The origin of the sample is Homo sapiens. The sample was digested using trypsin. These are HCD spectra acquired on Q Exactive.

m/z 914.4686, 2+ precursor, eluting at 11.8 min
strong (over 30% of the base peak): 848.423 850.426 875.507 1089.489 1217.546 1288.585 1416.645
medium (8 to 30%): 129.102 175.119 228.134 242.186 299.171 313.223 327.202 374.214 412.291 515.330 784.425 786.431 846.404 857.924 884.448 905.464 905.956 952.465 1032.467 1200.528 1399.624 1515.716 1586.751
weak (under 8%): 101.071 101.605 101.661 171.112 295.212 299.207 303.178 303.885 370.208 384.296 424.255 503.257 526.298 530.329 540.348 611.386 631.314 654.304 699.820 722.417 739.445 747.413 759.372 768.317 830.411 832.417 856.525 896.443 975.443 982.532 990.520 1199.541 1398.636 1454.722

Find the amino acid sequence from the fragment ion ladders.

The precursor at m/z 914.4686, charge 2+, has a neutral mass of 1826.923 Da.

y ions: C-terminus first, starting mass water plus a proton (19.018):
y1 175.119: +156.101 = R
y2 303.178: +128.059 = Q
y3 374.214: +71.036 = A
y4 503.257: +129.043 = E
y5 631.314: +128.057 = Q
y6 759.372: +128.058 = Q
y7 846.404: +87.032 = S
y8 975.443: +129.039 = E
y9 1032.467: +57.024 = G
y10 1089.489: +57.022 = G
y11 1217.546: +128.057 = Q
y12 1288.585: +71.039 = A
y13 1416.645: +128.060 = Q
y14 1515.716: +99.071 = V
y15 1586.751: +71.035 = A
Going from the last y ion to the whole peptide (MH+): 241.18 = possibly K + L/I

The b series is read from the N-terminus and starts from a proton (1.007):
b2 242.186: +241.179 = possibly K + L/I
b3 313.223: +71.037 = A
b4 412.291: +99.068 = V
b5 540.348: +128.057 = Q
b6 611.386: +71.038 = A
b7 739.445: +128.059 = Q
b(n) 982.532: +243.087 = possibly D + Q, or E + N, or G + W
b(n) 1454.722: +472.190 = a gap, not read here
Delta (MH+ - H2O - last b): 355.20 = a gap, not read here

Sequence with mass gaps: (241.179 Da)AVQAQGGESQQEAQR.

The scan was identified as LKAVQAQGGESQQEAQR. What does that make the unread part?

Gap 241.179 -> LK (241.179)
Its calculated mass is 1826.923 Da, and the precursor gives 1826.923.

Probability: 0.99
Interpreted peaks:
immonium Q	101.071
int AV	171.112
y1	175.119
int VQ	228.134
b2	242.186
b3-H2O	295.212
int AVQ	299.171
int KAV	299.207
y2	303.178
b3	313.223
int AVQA	370.208
y3	374.214
a4	384.296
b4	412.291
y4	503.257
b5	540.348
b6	611.386
y5	631.314
y13-H2O^2+	699.820
b7-NH3	722.417
b7	739.445
y6	759.372
y7	846.404
y16^2+	857.924
prec-H2O^2+	905.464
prec-NH3^2+	905.956
y8	975.443
b10	982.532
y9	1032.467
y10	1089.489
y11-H2O	1199.541
y11-NH3	1200.528
y11	1217.546
y12	1288.585
y13-H2O	1398.636
y13-NH3	1399.624
y13	1416.645
b14	1454.722
y14	1515.716
y15	1586.751